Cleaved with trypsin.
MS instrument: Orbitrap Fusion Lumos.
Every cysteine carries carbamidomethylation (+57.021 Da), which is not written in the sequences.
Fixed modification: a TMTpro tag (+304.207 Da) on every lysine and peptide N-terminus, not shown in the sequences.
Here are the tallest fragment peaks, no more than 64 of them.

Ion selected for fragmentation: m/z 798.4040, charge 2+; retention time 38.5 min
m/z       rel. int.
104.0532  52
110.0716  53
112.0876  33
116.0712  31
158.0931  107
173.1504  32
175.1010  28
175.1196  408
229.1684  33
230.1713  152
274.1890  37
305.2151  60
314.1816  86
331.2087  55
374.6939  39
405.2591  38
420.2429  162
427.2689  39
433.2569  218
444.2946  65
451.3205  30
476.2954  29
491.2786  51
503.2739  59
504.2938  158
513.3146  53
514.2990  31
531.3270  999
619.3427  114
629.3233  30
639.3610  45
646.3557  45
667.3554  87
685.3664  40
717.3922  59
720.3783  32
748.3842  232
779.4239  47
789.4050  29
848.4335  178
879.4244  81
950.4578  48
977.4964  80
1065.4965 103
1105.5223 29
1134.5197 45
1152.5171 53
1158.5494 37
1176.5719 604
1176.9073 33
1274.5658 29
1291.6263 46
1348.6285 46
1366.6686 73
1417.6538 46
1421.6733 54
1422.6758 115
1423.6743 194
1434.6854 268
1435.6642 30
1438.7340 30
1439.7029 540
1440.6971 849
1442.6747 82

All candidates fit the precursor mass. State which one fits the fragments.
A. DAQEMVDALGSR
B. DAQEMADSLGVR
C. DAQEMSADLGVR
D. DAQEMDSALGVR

Answer: B
How many b and y ions match? 11 for A, 18 for B, 15 for C and 15 for D.

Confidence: high
Matched peaks: 175.1196 = y1 | 274.1890 = y2 | 331.2087 = y3 | 444.2946 = y4 | 531.3270 = y5 | 646.3557 = y6 | 717.3922 = y7 | 848.4335 = y8 | 1105.5223 = y10 | 1176.5719 = y11 | 420.2429 = b1 | 491.2786 = b2 | 619.3427 = b3 | 748.3842 = b4 | 879.4244 = b5 | 950.4578 = b6 | 1065.4965 = b7 | 1152.5171 = b8 | 158.0931 = y1-NH3 | 314.1816 = y3-NH3 | 427.2689 = y4-NH3 | 513.3146 = y5-H2O | 514.2990 = y5-NH3 | 629.3233 = y6-NH3 | 1158.5494 = y11-H2O | 1134.5197 = b8-H2O | 789.4050 = precursor-H2O^2+ | 104.0532 = imm M | 112.0876 = imm R-NH3 | 305.2151 = tag ion